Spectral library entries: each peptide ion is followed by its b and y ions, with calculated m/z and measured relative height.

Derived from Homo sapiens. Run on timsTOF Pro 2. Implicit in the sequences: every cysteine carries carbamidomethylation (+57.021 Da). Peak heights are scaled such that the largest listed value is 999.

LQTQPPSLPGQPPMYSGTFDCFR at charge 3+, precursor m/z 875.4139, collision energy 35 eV
<peaks>
(242.150, 240) <b2>;
(343.198, 142) <b3>;
(471.256, 358) <b4>;
(482.218, 24) <y3>;
(495.211, 171) <y8²⁺>;
(568.309, 283) <b5>;
(576.743, 465) <y9²⁺>;
(665.362, 151) <b6>;
(690.789, 58) <y11²⁺>;
(739.316, 999) <y12²⁺>;
(744.313, 182) <y5>;
(752.394, 209) <b7>;
(831.856, 229) <y14²⁺>;
(845.361, 194) <y6>;
(865.478, 100) <b8>;
(880.382, 712) <y15²⁺>;
(902.383, 158) <y7>;
(936.924, 311) <y16²⁺>;
(962.531, 154) <b9>;
(980.440, 162) <y17²⁺>;
(989.415, 229) <y8>;
(1019.552, 142) <b10>;
(1028.966, 102) <y18²⁺>;
(1077.493, 603) <y19²⁺>;
(1141.522, 249) <y20²⁺>;
(1147.611, 254) <b11>;
(1152.478, 62) <y9>;
(1380.571, 182) <y11>;
(1477.624, 22) <y12>
</peaks>

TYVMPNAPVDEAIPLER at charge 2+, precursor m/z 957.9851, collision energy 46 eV
<peaks>
(364.187, 999) <b3>;
(495.227, 292) <b4>;
(514.298, 718) <y4>;
(698.420, 386) <y6>;
(777.360, 458) <b7>;
(827.462, 430) <y7>;
(942.489, 458) <y8>;
(1138.610, 513) <y10>;
(1209.647, 536) <y11>;
(1288.588, 839) <b12>;
(1420.743, 342) <y13>;
(1551.784, 248) <y14>
</peaks>

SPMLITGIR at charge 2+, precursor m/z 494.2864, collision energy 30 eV
<peaks>
(288.203, 444) <y2>;
(316.133, 240) <b3>;
(345.224, 231) <y3>;
(429.217, 507) <b4>;
(446.272, 249) <y4>;
(542.301, 420) <b5>;
(559.356, 999) <y5>;
(672.440, 243) <y6>;
(803.481, 258) <y7>;
(900.534, 117) <y8>
</peaks>

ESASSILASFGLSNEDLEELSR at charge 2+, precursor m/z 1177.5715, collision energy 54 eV
<peaks>
(288.119, 163) <b3>;
(462.183, 475) <b5>;
(504.278, 489) <y4>;
(575.267, 999) <b6>;
(633.320, 949) <y5>;
(688.351, 305) <b7>;
(746.404, 383) <y6>;
(990.474, 567) <y8>;
(1191.549, 489) <y10>;
(1304.633, 234) <y11>;
(1361.654, 361) <y12>
</peaks>